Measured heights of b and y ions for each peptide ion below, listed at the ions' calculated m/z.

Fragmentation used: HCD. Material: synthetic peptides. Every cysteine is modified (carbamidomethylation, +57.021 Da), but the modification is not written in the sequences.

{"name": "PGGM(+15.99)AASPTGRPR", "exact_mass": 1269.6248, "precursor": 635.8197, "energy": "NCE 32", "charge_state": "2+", "ms2": {"155.081": [37, "b2"], "175.119": [46, "y1"], "212.103": [65, "b3"], "272.172": [100, "y2"], "342.201": [18, "y6^2"], "359.138": [52, "b4"], "385.717": [8, "y7^2"], "421.236": [13, "y8^2"], "430.175": [31, "b5"], "456.754": [30, "y9^2"], "485.294": [9, "y4"], "500.237": [6, "b11^2"], "501.213": [31, "b6"], "530.272": [9, "y10^2"], "558.783": [20, "y11^2"], "587.293": [35, "y12^2"], "588.245": [17, "b7"], "683.395": [100, "y6"], "770.427": [65, "y7"], "841.464": [46, "y8"], "912.501": [22, "y9"], "999.468": [14, "b11"], "1173.579": [6, "y12"]}}

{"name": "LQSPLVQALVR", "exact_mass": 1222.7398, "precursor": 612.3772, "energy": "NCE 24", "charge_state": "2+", "ms2": {"175.119": [3, "y1"], "242.150": [65, "b2"], "274.187": [3, "y2"], "329.182": [33, "b3"], "387.271": [1, "y3"], "399.763": [1, "y7^2"], "448.290": [18, "y8^2"], "458.309": [5, "y4"], "491.806": [33, "y9^2"], "539.319": [1, "b5"], "555.835": [5, "y10^2"], "586.367": [13, "y5"], "638.387": [3, "b6"], "685.436": [9, "y6"], "766.446": [1, "b7"], "798.520": [4, "y7"], "837.483": [1, "b8"], "895.572": [64, "y8"], "950.567": [1, "b9"], "982.604": [100, "y9"], "1049.635": [1, "b10"], "1110.663": [1, "y10"]}}

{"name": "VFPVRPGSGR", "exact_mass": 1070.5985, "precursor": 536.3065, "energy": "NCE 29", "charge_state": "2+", "ms2": {"175.119": [32, "y1"], "247.144": [29, "b2"], "413.238": [100, "y8^2"], "473.247": [52, "y5"], "486.772": [36, "y9^2"], "599.366": [16, "b5"], "825.469": [33, "y8"], "897.494": [17, "b9"]}}

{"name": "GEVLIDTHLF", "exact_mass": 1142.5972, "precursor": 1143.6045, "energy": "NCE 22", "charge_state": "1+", "ms2": {"286.140": [1, "b3"], "399.224": [4, "b4"], "416.229": [20, "y3"], "512.308": [2, "b5"], "517.277": [18, "y4"], "627.335": [1, "b6"], "632.304": [17, "y5"], "728.383": [6, "b7"], "745.388": [7, "y6"], "858.472": [6, "y7"], "865.441": [43, "b8"], "957.540": [5, "y8"], "978.525": [100, "b9"]}}